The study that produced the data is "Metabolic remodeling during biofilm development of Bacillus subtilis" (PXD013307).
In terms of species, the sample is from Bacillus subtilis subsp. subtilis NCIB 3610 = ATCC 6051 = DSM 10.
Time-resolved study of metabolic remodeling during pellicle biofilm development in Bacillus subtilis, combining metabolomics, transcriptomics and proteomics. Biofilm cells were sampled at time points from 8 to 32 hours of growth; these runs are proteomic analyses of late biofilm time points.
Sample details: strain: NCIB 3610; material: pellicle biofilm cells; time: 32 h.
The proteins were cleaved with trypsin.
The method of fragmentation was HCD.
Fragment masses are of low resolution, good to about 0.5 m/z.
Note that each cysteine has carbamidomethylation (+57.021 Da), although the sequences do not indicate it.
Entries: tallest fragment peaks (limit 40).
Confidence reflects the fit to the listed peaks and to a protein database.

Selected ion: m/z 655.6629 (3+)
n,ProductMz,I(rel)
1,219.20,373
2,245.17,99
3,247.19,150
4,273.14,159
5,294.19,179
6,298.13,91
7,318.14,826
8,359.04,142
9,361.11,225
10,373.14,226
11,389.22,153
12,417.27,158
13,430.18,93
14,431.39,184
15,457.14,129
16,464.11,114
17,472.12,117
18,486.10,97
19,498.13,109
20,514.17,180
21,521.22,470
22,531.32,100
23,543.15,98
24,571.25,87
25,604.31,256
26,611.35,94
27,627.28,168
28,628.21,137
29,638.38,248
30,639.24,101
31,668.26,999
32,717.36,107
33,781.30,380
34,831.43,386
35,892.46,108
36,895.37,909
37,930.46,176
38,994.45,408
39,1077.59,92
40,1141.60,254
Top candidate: MPEDLQM(ox)LVFSATIPEK
Est. probability: 0.40
Runners-up: M(ox)PEDLQMLVFSATIPEK (0.25)
Observed mass: 1963.967 Da
Explained peaks (first sequence): 373.14 y3, 431.39 b7²⁺, 892.46 y8, 486.10 y4